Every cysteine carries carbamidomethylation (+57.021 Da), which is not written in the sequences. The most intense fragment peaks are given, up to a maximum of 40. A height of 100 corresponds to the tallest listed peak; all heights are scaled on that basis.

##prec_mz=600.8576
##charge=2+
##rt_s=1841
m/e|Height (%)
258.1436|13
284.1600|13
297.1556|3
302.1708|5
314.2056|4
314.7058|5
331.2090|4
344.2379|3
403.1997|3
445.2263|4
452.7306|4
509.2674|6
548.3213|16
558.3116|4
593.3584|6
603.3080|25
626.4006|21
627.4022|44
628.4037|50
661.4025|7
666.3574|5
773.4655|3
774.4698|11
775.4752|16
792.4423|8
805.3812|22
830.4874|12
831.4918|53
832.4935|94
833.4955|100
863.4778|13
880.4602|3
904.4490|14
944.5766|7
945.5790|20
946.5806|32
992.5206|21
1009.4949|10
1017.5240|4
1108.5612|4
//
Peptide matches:
1. GSLIGFPVVGVR 90%
Modified residues: none
Error: -1.7 ppm
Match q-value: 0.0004
Protein: Elongation factor G 1 (fusA1, Q1D9P5)
Observed mass: 1199.701 Da
Stretches of unproven order: G1-L3, P7-V9, G10-R12
Assigned peaks:
y_6	626.4006
b_3	258.1436
y_8	830.4874
y_3	331.2090
y_7	773.4655

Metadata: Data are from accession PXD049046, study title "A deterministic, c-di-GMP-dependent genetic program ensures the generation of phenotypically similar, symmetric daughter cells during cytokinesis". The sample comes from Myxococcus xanthus. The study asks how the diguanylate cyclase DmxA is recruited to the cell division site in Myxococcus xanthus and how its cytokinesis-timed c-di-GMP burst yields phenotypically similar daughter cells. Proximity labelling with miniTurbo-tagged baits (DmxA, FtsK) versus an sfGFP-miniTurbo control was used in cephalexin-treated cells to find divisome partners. Experimental condition: material: cells; treatment: biotin 100 µM and cephalexin 35 µg/ml; time: 4 h; medium: 1% CTT liquid medium; extract: streptavidin enrichment of biotinylated proteins, on-bead tryptic digest. The digesting enzyme was trypsin. Recorded with HCD fragmentation (instrument: Orbitrap Exploris 480).